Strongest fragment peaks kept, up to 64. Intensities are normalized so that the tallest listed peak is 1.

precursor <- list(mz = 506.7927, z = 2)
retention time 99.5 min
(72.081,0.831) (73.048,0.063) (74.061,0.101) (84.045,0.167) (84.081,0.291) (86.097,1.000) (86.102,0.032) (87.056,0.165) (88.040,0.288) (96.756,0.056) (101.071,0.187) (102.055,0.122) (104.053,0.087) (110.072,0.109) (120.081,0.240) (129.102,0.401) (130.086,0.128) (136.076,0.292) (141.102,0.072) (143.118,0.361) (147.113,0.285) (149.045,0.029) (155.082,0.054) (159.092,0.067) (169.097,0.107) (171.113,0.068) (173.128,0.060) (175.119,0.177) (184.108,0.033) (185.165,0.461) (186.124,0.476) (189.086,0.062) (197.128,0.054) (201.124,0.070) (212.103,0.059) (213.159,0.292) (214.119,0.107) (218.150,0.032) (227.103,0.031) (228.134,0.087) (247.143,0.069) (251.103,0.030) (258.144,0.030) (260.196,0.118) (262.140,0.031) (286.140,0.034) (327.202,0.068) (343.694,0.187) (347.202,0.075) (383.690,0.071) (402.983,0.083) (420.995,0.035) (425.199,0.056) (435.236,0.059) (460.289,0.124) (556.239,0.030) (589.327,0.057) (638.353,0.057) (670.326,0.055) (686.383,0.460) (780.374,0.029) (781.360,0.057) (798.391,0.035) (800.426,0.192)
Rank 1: VLNPEIATR
Match probability: 0.99
Competing matches: none close
Theoretical neutral mass: 1011.5713 Da; Error: -0.4 ppm; Bonds covered: 6 of 8; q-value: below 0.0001; Observed mass: 1011.571 Da; Residues whose order the peaks leave open: V1-L2, A7-T8
Peaks accounted for:
| m/z | ion |
|---|---|
| 72.08 | immonium V |
| 74.06 | immonium T |
| 84.05 | immonium E-H2O |
| 86.10 | immonium L/I |
| 87.06 | immonium N |
| 102.06 | immonium E |
| 175.12 | y1 |
| 184.11 | int(NP-CO) |
| 185.17 | a2 |
| 212.10 | int(NP) |
| 213.16 | b2 |
| 227.10 | int(PE) |
| 228.13 | int(LN) |
| 327.20 | b3 |
| 343.69 | y6^2 |
| 347.20 | y3 |
| 460.29 | y4 |
| 589.33 | y5 |
| 686.38 | y6 |
| 800.43 | y7 |

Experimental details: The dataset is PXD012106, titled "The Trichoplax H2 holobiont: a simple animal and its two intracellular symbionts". Material from Trichoplax sp. H2 was analysed. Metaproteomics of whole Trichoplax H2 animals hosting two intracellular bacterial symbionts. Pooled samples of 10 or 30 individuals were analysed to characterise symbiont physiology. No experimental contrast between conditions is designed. Conditions of this sample: material: whole animals. Proteins were cut into peptides with trypsin. Mass spectrometer: Q Exactive. Fragmentation method: HCD.